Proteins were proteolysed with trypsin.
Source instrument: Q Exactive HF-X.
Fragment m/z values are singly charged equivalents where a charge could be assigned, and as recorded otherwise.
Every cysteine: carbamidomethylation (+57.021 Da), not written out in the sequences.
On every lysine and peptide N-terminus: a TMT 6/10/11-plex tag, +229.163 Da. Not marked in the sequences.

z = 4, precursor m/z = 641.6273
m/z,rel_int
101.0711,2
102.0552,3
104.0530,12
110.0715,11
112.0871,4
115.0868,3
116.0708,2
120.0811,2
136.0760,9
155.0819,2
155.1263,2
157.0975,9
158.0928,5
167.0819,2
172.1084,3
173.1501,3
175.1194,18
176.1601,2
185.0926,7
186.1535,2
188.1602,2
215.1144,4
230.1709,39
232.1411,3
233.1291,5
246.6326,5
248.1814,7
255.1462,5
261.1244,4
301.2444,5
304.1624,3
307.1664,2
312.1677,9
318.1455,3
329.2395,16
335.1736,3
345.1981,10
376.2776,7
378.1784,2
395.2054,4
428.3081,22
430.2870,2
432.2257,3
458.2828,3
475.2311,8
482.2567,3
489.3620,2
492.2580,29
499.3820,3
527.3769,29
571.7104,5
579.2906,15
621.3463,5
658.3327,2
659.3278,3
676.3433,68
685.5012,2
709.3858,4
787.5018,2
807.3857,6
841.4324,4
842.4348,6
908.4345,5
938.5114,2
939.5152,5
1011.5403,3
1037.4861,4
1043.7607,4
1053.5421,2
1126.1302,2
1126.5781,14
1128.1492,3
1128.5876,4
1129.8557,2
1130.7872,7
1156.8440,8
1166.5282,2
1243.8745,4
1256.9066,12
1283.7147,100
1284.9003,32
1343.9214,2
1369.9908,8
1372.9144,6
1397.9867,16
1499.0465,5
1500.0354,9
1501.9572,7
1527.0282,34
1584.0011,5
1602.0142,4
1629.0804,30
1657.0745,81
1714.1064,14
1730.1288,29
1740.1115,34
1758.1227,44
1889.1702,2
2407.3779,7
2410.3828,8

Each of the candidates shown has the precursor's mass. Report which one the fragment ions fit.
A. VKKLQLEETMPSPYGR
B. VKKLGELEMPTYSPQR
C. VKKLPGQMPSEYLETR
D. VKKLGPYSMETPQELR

A - VKKLQLEETMPSPYGR. b and y ions that find a matching peak: 17 for A, 5 for B, 5 for C and 5 for D.

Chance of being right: 99%
Marked peaks: y1+ at 175.12 | y2+ at 232.14 | y3+ at 395.21 | y4+ at 492.26 | y4++ at 246.63 | y5+ at 579.29 | y6+ at 676.34 | y7+ at 807.39 | y8+ at 908.43 | y10+ at 1166.53 | y14++ at 939.52 | b1+ at 329.24 | b3+ at 1043.76 | b4+ at 1156.84 | b5+ at 1284.90 | b6+ at 1397.99 | b7+ at 1527.03 | y1-NH3+ at 158.09 | y2-NH3+ at 215.11 | y3-NH3+ at 378.18 | y4-NH3+ at 475.23 | y6-H2O+ at 658.33 | a1+ at 301.24 | a5+ at 1256.91 | a6+ at 1369.99 | internal PYG at 318.15 | imm(Q) at 101.07 | imm(E) at 102.06 | imm(M) at 104.05 | imm(R-NH3) at 112.09 | imm(Y) at 136.08 | intact tag at 230.17